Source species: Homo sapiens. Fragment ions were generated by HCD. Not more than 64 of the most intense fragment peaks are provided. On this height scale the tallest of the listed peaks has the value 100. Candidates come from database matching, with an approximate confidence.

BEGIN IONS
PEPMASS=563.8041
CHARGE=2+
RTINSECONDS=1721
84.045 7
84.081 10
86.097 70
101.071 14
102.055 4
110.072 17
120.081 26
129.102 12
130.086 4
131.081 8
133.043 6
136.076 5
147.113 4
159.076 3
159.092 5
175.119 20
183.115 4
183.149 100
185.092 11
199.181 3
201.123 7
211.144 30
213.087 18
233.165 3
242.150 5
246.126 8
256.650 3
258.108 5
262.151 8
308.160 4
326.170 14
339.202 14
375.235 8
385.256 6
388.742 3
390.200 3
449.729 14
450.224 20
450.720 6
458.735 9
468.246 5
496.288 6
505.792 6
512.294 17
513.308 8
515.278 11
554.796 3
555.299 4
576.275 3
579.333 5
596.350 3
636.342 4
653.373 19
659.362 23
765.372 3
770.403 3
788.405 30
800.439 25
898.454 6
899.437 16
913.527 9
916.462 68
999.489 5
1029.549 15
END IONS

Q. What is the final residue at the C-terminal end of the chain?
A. R (arginine).

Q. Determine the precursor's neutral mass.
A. The value is 1125.594 Da, the product of (m/z − 1.00728) and 2.

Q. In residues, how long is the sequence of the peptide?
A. It has 9 residues.

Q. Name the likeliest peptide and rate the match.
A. PIQEFHLSR - 0.99

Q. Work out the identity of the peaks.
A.
Imm-E-H2O: 84.045
Imm-L/I: 86.097
Imm-Q: 101.071
Imm-E: 102.055
Imm-H: 110.072
Imm-F: 120.081
y1: 175.119
a2: 183.149
int(LS): 201.123
b2: 211.144
int(IQ): 242.150
y4 2+: 256.650
int(QE): 258.108
y2: 262.151
b3: 339.202
y3: 375.235
y7-H2O 2+: 449.729
y7-NH3 2+: 450.224
y7 2+: 458.735
b4: 468.246
y4: 512.294
y8 2+: 515.278
prec-H2O 2+: 554.796
y5: 659.362
y6: 788.405
y7-H2O: 898.454
y7-NH3: 899.437
y7: 916.462
y8: 1029.549

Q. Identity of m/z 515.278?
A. At m/z 515.278 the ion is y8 2+, which denotes the last 8 residues (IQEFHLSR), charge 2+.

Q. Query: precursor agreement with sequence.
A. The computed m/z is 563.8038; the error is therefore +0.5 ppm.

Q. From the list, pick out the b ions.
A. b2, b3 and b4.